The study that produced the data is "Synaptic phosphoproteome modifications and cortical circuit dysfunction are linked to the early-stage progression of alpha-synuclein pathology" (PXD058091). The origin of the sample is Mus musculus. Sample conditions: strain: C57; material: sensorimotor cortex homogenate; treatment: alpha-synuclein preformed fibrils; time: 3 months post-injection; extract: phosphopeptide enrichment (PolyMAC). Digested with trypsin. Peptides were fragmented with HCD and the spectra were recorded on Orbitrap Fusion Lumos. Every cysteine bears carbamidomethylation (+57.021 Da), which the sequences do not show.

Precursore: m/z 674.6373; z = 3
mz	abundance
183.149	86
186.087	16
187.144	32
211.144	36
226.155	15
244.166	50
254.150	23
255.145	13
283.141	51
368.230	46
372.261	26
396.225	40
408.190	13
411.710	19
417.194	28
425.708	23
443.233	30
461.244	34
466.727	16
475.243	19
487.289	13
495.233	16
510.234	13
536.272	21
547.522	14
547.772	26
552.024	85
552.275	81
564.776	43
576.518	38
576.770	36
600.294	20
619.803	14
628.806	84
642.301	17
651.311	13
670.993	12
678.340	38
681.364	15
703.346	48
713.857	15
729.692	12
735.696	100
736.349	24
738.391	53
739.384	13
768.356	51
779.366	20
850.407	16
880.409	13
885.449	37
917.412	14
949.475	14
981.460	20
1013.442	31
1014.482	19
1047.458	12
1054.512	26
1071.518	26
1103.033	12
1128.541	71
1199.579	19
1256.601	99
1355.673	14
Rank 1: GS(+79.97)KDQAVGAGGEFGGHDKPK
Confidence: very high, 99%
Modified residues: phosphorylation on S2 | Calculated mass: 2020.9004 Da | Explained intensity: 34% | Bonds covered: 12 of 19 | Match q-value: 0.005 | Protein's organism: Mus musculus | Peptide ends: one end was not made by the enzyme
Peak annotations: 186.09 int GAG; 226.16 y(2)-H2O; 244.17 y(2); 255.15 b(3)-H3PO4; 372.26 y(3); 443.23 y(8)(2+); 487.29 y(4); 564.78 y(11)(2+); 600.29 y(12)(2+); 619.80 y(13)-H2O(2+); 628.81 y(13)(2+); 678.34 y(14)(2+); 681.36 y(6); 713.86 y(15)(2+); 738.39 y(7); 1071.52 y(10); 1128.54 y(11); 1199.58 y(12); 1256.60 y(13); 1355.67 y(14)